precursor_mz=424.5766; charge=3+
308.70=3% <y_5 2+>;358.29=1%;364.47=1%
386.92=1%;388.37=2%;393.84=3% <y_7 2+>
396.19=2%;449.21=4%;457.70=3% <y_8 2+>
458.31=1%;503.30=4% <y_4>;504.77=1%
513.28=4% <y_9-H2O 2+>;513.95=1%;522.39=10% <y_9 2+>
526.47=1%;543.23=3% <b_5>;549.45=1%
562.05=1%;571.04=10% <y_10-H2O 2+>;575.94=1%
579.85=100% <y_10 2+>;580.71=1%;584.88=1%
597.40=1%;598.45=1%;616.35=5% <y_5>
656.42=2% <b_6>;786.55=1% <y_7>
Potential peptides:
- LN(deam)EQGLLDKLK (strong, 95%)
Modifications: deamidation on N2
Molecular formula: C56H98N14O19
Share of listed intensity explained: 86%
Backbone bonds with an ion: 7 of 10

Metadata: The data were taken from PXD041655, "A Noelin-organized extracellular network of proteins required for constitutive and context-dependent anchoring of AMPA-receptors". Organisms in this study: Mus musculus and Rattus norvegicus. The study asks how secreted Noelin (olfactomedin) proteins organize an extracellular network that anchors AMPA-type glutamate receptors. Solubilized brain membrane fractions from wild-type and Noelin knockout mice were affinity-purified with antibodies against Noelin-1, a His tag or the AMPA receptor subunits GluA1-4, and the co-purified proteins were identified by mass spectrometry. The sample: method: Orbitrap Elite, nanoLC-MS/MS, CID top-10, positive; genotype: Noelin-1/2/3 triple knockout; treatment: affinity purification with anti-GluA1-4 antibody mix. Peptides were generated by digestion with trypsin. The experiment used CID for fragmentation. Low-resolution MS/MS; allow 0.5 m/z on fragment masses.